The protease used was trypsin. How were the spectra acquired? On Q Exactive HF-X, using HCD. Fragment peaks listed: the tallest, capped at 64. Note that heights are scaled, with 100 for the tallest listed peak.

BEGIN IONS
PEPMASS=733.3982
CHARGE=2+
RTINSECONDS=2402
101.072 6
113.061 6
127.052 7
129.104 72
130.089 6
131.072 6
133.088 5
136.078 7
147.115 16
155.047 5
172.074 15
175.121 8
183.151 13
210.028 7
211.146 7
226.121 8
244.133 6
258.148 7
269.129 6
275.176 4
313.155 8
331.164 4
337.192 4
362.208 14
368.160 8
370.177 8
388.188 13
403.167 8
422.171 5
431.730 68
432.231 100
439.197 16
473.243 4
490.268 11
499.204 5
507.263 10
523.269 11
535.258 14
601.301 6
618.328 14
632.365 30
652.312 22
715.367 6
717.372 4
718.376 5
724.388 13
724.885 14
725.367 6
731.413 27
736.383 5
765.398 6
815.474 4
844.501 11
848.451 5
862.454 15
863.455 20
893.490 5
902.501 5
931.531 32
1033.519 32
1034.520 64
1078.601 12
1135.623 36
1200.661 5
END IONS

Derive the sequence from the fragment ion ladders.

With m/z 733.3982 and charge 2+, the precursor has a neutral mass of 1464.782 Da.

y series | from C-terminus | start H2O + H+ (19.018):
y1 147.115: +128.097 = K
y2 275.176: +128.061 = Q
y3 362.208: +87.032 = S
y4 490.268: +128.060 = Q
y5 618.328: +128.060 = Q
y6 731.413: +113.085 = L/I
y7 844.501: +113.088 = L/I
y8 931.531: +87.030 = S
y9 1078.601: +147.070 = F
y10 1135.623: +57.022 = G
Step from the final y ion to the whole peptide (MH+): 330.17 = a gap, left open

Starting from a proton (1.007), the b series reads from the N-terminus:
b? 331.164: +330.157 = a gap, left open
b? 388.188: +57.024 = G
b? 535.258: +147.070 = F

What the steps support is <gap 330.157>GFSLLQQSQK; they leave the rest open. L stands for leucine or isoleucine, which have the same mass.

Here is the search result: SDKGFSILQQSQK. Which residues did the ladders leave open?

SDK weighs 330.154, for the gap of 330.157.
Peptide mass: 1464.757 Da (calculated).

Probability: 99%
Fragment matches:
m/z 129.104: y1-H2O+
m/z 1135.623: y10+
m/z 931.531: y8+
m/z 632.365: y11++
m/z 731.413: y6+
m/z 147.115: y1+
m/z 535.258: b5+
m/z 618.328: y5+
m/z 362.208: y3+
m/z 724.885: prec-NH3++
m/z 724.388: prec-H2O++
m/z 388.188: b4+
m/z 1078.601: y9+
m/z 490.268: y4+
m/z 844.501: y7+
m/z 507.263: a5+
m/z 370.177: b4-H2O+
m/z 313.155: b3-H2O+
m/z 258.148: y2-NH3+
m/z 601.301: y5-NH3+
m/z 130.089: y1-NH3+
m/z 101.072: Imm-Q
m/z 473.243: y4-NH3+
m/z 331.164: b3+
m/z 717.372: b7-H2O+
m/z 275.176: y2+